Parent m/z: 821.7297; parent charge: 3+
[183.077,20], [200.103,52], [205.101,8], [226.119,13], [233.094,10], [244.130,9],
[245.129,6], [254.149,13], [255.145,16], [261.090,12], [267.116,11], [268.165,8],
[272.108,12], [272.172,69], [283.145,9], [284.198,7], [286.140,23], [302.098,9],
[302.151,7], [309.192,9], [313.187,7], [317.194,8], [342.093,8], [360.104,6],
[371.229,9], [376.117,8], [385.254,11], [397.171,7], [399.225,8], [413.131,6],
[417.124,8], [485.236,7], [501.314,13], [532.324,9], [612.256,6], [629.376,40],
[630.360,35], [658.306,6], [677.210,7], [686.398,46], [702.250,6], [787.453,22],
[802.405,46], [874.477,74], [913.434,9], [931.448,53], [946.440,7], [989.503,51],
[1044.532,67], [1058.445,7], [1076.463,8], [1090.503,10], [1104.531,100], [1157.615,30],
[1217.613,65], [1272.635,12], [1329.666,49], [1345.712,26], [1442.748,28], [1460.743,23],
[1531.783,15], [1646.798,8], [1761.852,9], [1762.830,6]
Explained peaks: y2 (272.172), y3 (385.254), y4 (532.324), y5 (629.376), y6 (686.398), y7 (787.453), y8 (874.477), y9 (989.503), y10 (1104.531), y11 (1217.613), y12 (1345.712), y13 (1460.743), y14 (1531.783), y15 (1646.798), y20(2+) (1090.503), b3 (284.198), y2-17 (255.145), int TM-28 (205.101), int TM (233.094), int DK (244.130), int PF (245.129), int ME (261.090), int DDA (302.098), int GPF (302.151), int EDD-18 (342.093), int EDD (360.104), int VLGT (371.229), int MED (376.117), int DDAD (417.124)
Top candidate: AVLGTMEDDADKIDDSTGPFIPR 99%
Formula: C105H167N27O39S | Calculated monoisotopic mass: 2462.1635 Da | Error: +1.5 ppm | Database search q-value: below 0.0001 | Protein's organism: Leishmania mexicana | Measured neutral mass: 2462.167 Da | Order not shown by the fragments: A1-L3, G4-D8, P22-R23
Probably co-isolated: AQLGDILEGDEALAAR, 2+, precursor 821.43. Ions: b2 (200.103), b3 (313.187), y3 (317.194), b5 (485.236), y5 (501.314), y6 (630.360), y8 (802.405), y9 (931.448), y10 (1044.532), y11 (1157.615), y12 (1272.635), y13 (1329.666), y14 (1442.748)

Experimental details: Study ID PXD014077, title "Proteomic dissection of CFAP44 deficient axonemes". Sample: Leishmania mexicana MHOM/GT/2001/U1103. Sample conditions: strain: MHOM/GT/2001/U1103 Cas9 T7; material: flagellar skeletons (axonemes) of promastigotes; genotype: parental (Cas9 T7); extract: detergent- and salt-insoluble flagellar skeleton fraction. Peptides were generated by digestion with trypsin. Data were collected with HCD fragmentation on Q Exactive.